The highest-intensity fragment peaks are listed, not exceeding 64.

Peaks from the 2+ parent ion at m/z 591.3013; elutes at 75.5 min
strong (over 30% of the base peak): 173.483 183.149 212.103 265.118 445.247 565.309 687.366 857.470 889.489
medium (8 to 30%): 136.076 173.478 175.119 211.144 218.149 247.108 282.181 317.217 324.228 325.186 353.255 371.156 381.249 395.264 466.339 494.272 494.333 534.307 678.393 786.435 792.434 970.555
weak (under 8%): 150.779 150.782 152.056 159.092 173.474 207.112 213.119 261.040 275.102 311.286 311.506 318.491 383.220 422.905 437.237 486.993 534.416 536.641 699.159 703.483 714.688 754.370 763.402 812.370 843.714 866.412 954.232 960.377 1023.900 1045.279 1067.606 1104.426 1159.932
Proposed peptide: EYPNIAGYVR
Conf.: 99%
PTMs: none; Chemical formula: C54H80N14O16; Calculated mass: 1180.5877 Da; Precursor mass error: +0.3 ppm; Share of listed intensity explained: 30%; Cleavages seen: 6 of 9; Source protein: Uncharacterized protein (CHLRE_12g538100v5, A8IVD4); Measured neutral mass: 1180.588 Da
Interpreted peaks:
mz,ion
136.076,Y immonium
175.119,y1
265.118,a2
275.102,b2-H2O
325.186,int(PNI)
445.247,y8^2
494.272,y4
565.309,y5
678.393,y6
792.434,y7
889.489,y8
Likely also present: LPLAVPSADVAK, 2+, precursor 590.85. Ions: b2 211.144, y2 218.149, y3 317.217, b3 324.228, b4 395.264, b5 494.333, y7 687.366, y8 786.435, y9 857.470, y10 970.555, y11 1067.606

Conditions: The analysed material came from Chlamydomonas reinhardtii. Conditions of this sample: material: soluble secretome of mating gametes; extract: SDS-PAGE gel slice, tryptic digest. Enzymatic digestion was performed using trypsin. Which instrument and fragmentation? Orbitrap Fusion and HCD.